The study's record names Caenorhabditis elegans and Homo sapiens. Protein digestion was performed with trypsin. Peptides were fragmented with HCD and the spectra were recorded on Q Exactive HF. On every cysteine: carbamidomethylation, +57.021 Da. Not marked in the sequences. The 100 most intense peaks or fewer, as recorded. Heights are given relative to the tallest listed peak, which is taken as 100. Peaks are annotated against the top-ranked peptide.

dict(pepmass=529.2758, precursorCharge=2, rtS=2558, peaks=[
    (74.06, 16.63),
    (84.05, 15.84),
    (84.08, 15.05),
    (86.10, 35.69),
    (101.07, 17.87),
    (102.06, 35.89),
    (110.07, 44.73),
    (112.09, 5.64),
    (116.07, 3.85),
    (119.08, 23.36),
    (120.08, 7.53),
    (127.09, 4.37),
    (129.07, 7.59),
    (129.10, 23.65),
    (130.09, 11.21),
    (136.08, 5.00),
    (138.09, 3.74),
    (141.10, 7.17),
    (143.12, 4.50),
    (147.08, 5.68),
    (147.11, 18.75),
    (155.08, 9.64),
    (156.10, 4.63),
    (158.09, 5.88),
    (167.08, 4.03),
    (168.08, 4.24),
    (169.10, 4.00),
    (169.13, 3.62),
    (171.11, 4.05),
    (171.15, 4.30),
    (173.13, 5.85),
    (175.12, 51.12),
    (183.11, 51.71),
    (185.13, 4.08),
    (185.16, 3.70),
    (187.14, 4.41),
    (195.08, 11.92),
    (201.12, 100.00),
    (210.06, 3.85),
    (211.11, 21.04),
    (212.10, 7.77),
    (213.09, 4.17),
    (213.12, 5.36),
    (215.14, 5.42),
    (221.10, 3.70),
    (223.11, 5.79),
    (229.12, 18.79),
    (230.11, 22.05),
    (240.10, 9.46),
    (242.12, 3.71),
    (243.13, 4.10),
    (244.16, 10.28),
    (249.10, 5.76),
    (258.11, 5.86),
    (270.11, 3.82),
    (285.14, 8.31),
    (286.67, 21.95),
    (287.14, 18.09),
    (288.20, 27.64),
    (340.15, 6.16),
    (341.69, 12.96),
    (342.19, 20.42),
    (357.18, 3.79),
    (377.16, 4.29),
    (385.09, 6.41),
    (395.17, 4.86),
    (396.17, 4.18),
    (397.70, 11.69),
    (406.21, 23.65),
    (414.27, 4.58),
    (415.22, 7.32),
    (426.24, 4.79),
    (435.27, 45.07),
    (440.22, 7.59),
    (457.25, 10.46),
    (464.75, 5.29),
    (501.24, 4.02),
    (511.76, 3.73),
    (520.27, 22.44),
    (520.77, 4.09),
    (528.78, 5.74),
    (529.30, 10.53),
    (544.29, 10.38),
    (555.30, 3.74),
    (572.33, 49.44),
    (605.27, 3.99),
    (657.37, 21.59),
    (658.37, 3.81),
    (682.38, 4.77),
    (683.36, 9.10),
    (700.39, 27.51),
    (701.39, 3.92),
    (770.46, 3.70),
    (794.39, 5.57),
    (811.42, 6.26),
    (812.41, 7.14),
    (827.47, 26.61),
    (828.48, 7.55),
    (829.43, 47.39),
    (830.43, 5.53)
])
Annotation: y1 +R (175.12), y2 +L (288.20), y3 +F (435.27), y4 +H (572.33), y4(2+) (286.67), y5 +Q (700.39), y6 +E (829.43), y6(2+) (415.22), y7(2+) +V (464.75), b2 +EV (229.12), y1-17 (158.09), y4-17 (555.30), y5-17 (683.36), y5-17(2+) (342.19), y6-18 (811.42), y6-17 (812.41), y6-18(2+) (406.21), b2-18 (211.11), b3-18 (340.15), b5-18 (605.27), a1 (102.06), a2 (201.12), precursor-18(2+) (520.27), int(EQ-28) (230.11), int(EQ-18) (240.10), int(EQ) (258.11), int(HF) (285.14), int(VEQ) (357.18), int(EQH-18) (377.16), int(EQH) (395.17), Imm-E-18 (84.05), Imm-L/I (86.10), Imm-Q (101.07), Imm-H (110.07), Imm-R-17 (112.09), Imm-F (120.08), y5 isotope (701.39)
Peptide matches:
* EVEQHFLR	confident
Chemical formula: C47H72N14O14
Calculated mass: 1056.5352 Da
Error: +1.7 ppm
Share of listed intensity explained: 59%
Cleavages seen: 7 of 7
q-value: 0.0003
Taxon: Caenorhabditis elegans
Order taken from the database: none